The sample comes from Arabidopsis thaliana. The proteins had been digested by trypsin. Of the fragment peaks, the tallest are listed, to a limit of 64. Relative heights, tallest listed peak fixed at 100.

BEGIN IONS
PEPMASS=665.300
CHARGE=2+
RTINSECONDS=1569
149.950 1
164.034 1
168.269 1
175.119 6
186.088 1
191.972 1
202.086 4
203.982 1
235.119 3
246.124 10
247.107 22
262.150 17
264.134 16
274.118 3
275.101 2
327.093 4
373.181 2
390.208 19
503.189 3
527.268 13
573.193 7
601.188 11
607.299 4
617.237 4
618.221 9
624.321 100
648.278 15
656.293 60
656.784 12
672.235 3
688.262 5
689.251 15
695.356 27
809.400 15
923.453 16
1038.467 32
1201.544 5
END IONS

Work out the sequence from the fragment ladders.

For the precursor at m/z 665.300 in charge state 2+, the neutral mass is 1328.585 Da.

Start at 19.018 (water plus a proton) and follow the y series from the C-terminus:
y1 175.119: +156.101 = R
y2 262.150: +87.031 = S
y3 390.208: +128.058 = Q
y4 527.268: +137.060 = H
y5 624.321: +97.053 = P
y6 695.356: +71.035 = A
y7 809.400: +114.044 = N
y9 1038.467: +229.067 = a gap that fits D + N (order open)
y10 1201.544: +163.077 = Y
Remainder from the last y ion to MH+: 128.05 = Q

These steps get as far as QY<229.067>NAPHQSR, leaving the gaps open.

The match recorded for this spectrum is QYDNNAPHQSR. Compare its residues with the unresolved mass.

Gap 229.067 -> DN (229.070)
Its calculated mass is 1328.586 Da, and the precursor gives 1328.585.

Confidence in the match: high
Matched peaks:
y1: 175.119
y2: 262.150
y3: 390.208
y4: 527.268
y5: 624.321
y6: 695.356
y7: 809.400
y9: 1038.467
y10: 1201.544
y3-NH3: 373.181
y5-NH3: 607.299
b2-H2O: 274.118
b2-NH3: 275.101
b4-H2O: 503.189
b5-H2O: 617.237
b5-NH3: 618.221
b6-H2O: 688.262
b6-NH3: 689.251
a2: 264.134
prec-H2O++: 656.293
prec-NH3++: 656.784
int. NA: 186.088
int. PH: 235.119